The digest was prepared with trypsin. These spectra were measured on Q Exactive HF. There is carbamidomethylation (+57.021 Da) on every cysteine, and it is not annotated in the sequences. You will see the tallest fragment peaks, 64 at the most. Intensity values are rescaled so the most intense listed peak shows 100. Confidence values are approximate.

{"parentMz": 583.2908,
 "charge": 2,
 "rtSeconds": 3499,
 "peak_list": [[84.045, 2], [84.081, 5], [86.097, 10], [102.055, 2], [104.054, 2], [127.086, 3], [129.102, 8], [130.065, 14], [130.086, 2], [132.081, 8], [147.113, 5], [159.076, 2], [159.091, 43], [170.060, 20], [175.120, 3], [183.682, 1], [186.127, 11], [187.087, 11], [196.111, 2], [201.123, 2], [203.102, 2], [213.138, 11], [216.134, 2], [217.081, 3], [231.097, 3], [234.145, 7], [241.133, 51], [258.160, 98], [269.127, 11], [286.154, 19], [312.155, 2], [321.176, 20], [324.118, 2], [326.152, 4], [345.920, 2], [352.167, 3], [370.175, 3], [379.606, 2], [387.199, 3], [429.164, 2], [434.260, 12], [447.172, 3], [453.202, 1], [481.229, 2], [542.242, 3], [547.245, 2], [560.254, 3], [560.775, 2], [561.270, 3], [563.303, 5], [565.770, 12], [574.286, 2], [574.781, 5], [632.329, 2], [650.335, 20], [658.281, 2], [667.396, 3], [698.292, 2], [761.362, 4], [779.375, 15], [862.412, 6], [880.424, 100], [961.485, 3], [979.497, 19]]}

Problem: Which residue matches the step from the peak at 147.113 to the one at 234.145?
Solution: With a residue mass of 87.032, serine (S) matches the gap of 87.032.

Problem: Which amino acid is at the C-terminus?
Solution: Lysine, symbol K.

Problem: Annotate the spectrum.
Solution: 147.113 [y1+ +K] | 234.145 [y2+ +S] | 321.176 [y3+ +S] | 434.260 [y4+ +L] | 563.303 [y5+ +E] | 650.335 [y6+ +S] | 779.375 [y7+ +E] | 880.424 [y8+ +T] | 979.497 [y9+ +V] | 286.154 [b2+ +WV] | 387.199 [b3+ +T] | 129.102 [y1-H2O+] | 130.086 [y1-NH3+] | 216.134 [y2-H2O+] | 632.329 [y6-H2O+] | 761.362 [y7-H2O+] | 862.412 [y8-H2O+] | 961.485 [y9-H2O+] | 258.160 [a2+] | 574.286 [precursor-H2O++] | 574.781 [precursor-NH3++] | 201.123 [internal-VT] | 203.102 [internal-TE-CO] | 217.081 [internal-ES] | 231.097 [internal-TE] | 447.172 [internal-TESE] | 84.045 [imm E-H2O] | 84.081 [imm K-NH3] | 86.097 [imm L/I] | 102.055 [imm E] | 159.091 [imm W]

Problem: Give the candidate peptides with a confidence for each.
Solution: WVTESELSSK, 0.99